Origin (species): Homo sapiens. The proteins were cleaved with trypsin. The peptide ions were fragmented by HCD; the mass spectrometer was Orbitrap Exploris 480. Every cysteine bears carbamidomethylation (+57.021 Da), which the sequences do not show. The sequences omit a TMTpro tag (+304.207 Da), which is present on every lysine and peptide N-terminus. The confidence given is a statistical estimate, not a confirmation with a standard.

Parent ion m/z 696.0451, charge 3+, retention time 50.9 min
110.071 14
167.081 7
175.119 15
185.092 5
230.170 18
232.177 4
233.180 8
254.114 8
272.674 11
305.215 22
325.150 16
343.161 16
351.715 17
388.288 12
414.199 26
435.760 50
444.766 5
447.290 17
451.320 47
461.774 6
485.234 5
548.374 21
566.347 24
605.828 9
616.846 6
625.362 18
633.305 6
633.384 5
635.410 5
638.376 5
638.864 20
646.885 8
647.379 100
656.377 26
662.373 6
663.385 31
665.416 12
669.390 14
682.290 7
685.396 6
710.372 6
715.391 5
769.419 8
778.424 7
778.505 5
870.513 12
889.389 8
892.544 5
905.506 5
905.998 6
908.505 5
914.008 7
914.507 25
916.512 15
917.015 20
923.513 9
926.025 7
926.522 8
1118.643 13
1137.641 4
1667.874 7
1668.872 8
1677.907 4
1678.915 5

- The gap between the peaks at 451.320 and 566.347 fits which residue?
  Taking the difference yields 115.027, in agreement with aspartate (D), residue mass 115.027.

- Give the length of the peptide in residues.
  Its length is 13 residues.

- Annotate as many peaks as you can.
  - 451.320: y_1
- 566.347: y_2
- 665.416: y_3
- 778.505: y_4
- 892.544: y_5
- 1118.643: y_7
- 351.715: b_4^2
- 685.396: b_4-NH3
- 870.513: b_6-H3PO4
- 435.760: b_6-H3PO4^2
- 605.828: b_9-H3PO4^2
- 662.373: b_10-H3PO4^2
- 769.419: b_12-H3PO4^2
- 663.385: p-H3PO4^3
- 305.215: whole tag

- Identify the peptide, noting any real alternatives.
  PGSRVS(ph)PENLVDK (confidence 0.99)

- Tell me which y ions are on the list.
  y1, y2, y3, y4, y5 and y7.

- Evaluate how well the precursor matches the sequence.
  The theoretical value, m/z 696.0445, yields a relative error of +0.9 ppm.

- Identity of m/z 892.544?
  m/z 892.544 is assigned as y_5, that is, the last 5 residues (NLVDK), charge 1+.

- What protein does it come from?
  Nuclear receptor corepressor 1 (NCOR1, O75376), residues 2115 to 2127.